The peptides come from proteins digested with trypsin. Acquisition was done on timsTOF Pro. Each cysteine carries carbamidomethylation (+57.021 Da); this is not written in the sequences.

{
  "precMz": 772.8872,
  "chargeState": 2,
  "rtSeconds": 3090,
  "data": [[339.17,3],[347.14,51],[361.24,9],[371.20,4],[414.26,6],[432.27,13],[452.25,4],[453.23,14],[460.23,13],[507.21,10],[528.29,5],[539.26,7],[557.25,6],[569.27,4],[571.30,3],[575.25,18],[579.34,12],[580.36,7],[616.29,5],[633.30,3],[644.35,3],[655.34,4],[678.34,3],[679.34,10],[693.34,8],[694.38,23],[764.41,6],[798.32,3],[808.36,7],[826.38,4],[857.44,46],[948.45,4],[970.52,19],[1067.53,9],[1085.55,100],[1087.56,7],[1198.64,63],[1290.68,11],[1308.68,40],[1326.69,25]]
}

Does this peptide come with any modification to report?
No modification to report.

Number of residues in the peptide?
Residue count: 13.

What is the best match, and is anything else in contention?
SMQIDLYDFATLK
Est. probability: 99%

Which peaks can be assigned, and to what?
361.24 (y3 +TLK); 694.38 (y6 +DFA); 857.44 (y7 +Y); 970.52 (y8 +L); 1085.55 (y9 +D); 1198.64 (y10 +I); 1326.69 (y11 +Q); 347.14 (b3 +SMQ); 460.23 (b4 +I); 575.25 (b5 +D); 1067.53 (y9-H2O); 1308.68 (y11-H2O); 507.21 (internal DLYD)

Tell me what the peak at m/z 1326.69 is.
That's y11 at m/z 1326.69, in other words the last 11 residues (QIDLYDFATLK), charge 1+.

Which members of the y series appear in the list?
y3, y6, y7, y8, y9, y10 and y11.